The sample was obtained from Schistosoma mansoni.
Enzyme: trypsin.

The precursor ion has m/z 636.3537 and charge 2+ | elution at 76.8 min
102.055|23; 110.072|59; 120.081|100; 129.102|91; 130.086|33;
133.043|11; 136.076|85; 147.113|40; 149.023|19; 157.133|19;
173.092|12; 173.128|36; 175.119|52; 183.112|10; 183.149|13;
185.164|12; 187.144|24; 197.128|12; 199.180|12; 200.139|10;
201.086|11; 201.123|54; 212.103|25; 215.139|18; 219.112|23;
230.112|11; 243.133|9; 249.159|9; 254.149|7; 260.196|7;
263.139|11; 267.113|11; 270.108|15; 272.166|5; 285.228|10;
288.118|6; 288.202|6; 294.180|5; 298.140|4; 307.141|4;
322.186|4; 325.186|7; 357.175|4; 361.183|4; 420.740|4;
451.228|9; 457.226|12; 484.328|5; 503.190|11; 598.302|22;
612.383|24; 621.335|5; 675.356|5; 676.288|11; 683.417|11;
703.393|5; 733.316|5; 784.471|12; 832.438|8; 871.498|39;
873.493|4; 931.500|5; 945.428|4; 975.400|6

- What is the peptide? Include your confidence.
  EASISTAPINIR [firm, 99%]

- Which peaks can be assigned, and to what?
  y1 +R 175.12 | y2 +I 288.20 | y5 +PIN 612.38 | y6 +A 683.42 | y7 +T 784.47 | y8 +S 871.50 | b2 +EA 201.09 | b3 +S 288.12 | b3-H2O 270.11 | a1 102.06 | a2 173.09